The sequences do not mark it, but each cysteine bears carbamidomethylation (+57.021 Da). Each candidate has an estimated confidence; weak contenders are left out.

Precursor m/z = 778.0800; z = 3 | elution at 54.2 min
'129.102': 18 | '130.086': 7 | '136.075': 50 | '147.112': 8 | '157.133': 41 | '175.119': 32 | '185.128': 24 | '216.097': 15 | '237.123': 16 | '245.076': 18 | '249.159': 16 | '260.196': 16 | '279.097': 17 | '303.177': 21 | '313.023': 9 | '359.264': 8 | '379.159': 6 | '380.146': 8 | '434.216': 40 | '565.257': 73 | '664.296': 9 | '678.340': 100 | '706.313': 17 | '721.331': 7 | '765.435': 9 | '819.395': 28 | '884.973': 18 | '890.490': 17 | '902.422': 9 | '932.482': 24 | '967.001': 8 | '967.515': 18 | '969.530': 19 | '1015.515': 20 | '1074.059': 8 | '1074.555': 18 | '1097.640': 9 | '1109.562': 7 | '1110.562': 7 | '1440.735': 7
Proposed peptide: IANTYNLTEVDKYVNSFVLK via the M+1 peak
ID confidence: probable, 90%
Calculated monoisotopic mass: 2330.2158 Da | Backbone bonds with an ion: 8 of 19 | Species: Homo sapiens
Ion assignments:
'129.102': 18 "y1-H2O" | '130.086': 7 "y1-NH3" | '136.075': 50 "Y immonium" | '147.112': 8 "y1" | '157.133': 41 "a2" | '175.119': 32 "unknown" | '185.128': 24 "b2" | '216.097': 15 "unknown" | '237.123': 16 "unknown" | '245.076': 18 "unknown" | '249.159': 16 "unknown" | '260.196': 16 "y2" | '279.097': 17 "unknown" | '303.177': 21 "unknown" | '313.023': 9 "unknown" | '359.264': 8 "y3" | '379.159': 6 "int NTY" | '380.146': 8 "unknown" | '434.216': 40 "unknown" | '565.257': 73 "unknown" | '664.296': 9 "unknown" | '678.340': 100 "unknown" | '706.313': 17 "unknown" | '721.331': 7 "unknown" | '765.435': 9 "unknown" | '819.395': 28 "unknown" | '884.973': 18 "y15++" | '890.490': 17 "unknown" | '902.422': 9 "unknown" | '932.482': 24 "unknown" | '967.001': 8 "unknown" | '967.515': 18 "unknown" | '969.530': 19 "y8" | '1015.515': 20 "unknown" | '1074.059': 8 "y18++" | '1074.555': 18 "y18++ M+1" | '1097.640': 9 "y9" | '1109.562': 7 "y19++" | '1110.562': 7 "unknown" | '1440.735': 7 "unknown"

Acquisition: Sampled organism(s): Homo sapiens. Proteolytic enzyme: trypsin. How were the ions fragmented? By HCD.